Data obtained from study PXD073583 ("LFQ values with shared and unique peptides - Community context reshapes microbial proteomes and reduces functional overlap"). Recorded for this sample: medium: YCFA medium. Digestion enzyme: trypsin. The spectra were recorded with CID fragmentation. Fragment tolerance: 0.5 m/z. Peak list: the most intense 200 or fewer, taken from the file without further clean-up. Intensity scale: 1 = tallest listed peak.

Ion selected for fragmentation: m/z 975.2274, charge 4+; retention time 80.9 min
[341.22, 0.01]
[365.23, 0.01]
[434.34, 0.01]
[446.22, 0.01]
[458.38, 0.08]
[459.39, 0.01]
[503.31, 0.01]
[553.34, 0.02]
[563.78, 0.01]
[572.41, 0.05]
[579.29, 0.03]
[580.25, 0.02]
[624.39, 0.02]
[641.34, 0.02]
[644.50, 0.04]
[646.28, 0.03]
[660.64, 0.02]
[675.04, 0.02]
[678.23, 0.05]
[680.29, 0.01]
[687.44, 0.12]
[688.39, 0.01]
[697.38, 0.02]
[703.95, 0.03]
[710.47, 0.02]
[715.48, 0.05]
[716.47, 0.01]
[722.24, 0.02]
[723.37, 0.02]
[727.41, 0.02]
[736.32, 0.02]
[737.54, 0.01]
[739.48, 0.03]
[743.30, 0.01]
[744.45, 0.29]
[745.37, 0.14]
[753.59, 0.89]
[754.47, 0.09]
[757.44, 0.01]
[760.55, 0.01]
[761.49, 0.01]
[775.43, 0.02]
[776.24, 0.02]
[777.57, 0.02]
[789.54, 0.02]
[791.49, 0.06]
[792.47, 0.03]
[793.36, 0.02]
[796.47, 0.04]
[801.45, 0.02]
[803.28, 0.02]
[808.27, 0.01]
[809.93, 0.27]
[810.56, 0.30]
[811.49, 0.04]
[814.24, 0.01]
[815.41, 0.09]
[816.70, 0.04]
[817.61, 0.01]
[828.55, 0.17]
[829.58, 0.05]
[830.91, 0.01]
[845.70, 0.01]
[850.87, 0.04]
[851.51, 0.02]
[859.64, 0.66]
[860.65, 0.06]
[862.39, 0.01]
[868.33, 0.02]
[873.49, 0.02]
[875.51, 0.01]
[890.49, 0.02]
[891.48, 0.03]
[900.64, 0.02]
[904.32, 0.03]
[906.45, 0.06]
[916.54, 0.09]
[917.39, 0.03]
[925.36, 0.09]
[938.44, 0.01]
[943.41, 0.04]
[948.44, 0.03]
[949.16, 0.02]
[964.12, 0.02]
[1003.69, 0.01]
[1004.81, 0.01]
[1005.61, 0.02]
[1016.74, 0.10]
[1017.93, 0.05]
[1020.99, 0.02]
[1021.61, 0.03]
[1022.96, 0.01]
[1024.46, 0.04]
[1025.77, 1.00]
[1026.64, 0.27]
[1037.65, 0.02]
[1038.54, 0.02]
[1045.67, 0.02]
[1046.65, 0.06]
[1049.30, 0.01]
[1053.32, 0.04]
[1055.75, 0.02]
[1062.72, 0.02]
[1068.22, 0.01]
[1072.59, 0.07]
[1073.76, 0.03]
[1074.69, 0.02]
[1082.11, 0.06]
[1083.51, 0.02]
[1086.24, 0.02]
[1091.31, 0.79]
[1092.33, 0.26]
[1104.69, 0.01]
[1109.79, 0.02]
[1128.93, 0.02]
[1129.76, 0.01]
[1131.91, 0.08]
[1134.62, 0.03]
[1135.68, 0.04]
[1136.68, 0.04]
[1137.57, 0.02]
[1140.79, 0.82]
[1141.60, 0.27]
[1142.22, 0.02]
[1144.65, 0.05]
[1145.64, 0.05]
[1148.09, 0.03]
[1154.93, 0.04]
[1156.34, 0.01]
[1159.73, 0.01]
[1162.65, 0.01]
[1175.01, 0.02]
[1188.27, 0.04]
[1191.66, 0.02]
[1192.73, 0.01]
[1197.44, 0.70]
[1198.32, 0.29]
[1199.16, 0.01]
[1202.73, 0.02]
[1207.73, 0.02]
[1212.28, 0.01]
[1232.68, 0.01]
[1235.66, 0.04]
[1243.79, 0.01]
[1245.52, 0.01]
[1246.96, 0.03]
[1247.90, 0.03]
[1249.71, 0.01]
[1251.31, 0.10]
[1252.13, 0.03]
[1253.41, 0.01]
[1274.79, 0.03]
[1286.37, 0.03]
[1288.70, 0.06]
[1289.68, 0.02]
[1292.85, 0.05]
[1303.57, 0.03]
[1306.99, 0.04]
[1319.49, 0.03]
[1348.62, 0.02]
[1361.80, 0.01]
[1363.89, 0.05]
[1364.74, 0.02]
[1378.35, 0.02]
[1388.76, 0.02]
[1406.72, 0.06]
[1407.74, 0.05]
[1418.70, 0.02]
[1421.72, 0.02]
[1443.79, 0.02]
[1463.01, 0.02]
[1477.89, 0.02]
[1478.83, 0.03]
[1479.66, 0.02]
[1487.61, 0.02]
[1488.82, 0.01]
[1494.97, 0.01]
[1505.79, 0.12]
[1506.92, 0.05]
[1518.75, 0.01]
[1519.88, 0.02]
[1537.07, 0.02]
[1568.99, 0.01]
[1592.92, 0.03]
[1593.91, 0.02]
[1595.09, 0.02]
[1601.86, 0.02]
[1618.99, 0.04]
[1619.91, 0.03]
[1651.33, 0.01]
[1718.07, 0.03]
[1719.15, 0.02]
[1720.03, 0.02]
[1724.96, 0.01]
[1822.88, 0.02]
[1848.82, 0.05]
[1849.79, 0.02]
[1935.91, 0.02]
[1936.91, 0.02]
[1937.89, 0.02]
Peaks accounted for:
mz,ion
458.38,y4+
572.41,y5+
687.44,y6+
744.45,y7+
815.41,y8+
916.54,y9+
1045.67,y10+
1144.65,y11+
1443.79,y14+
1025.77,y20++
1091.31,y21++
1140.79,y22++
1197.44,y23++
644.50,b6+
715.48,b7+
828.55,b8+
1072.59,b10+
1406.72,b13+
1505.79,b14+
753.59,b14++
809.93,b15++
1718.07,b16+
859.64,b16++
1016.74,y20-H2O++
810.56,b8-H2O+
1388.76,b13-H2O+
459.39,y4+ isotope
688.39,y6+ isotope
716.47,b7+ isotope
745.37,y7+ isotope
829.58,b8+ isotope
917.39,y9+ isotope
1073.76,b10+ isotope
1145.64,y11+ isotope
1407.74,b13+ isotope
1506.92,b14+ isotope
1719.15,b16+ isotope
First choice: VSSIEQAIDEGYNVIVMPGYAFAEAVVETAGDNPDVK
Estimated confidence: 0.99
Modifications: none
Formula: C172H265N41O60S
Explained intensity: 59%
Source protein: Basic membrane protein A (SAMN02745229_00491, A0A1M5T516)
Residues: 124-160
Residues whose order the peaks leave open: V1-Q6, D9-E10, G11-N13, P18-A23, E24-V26, P34-K37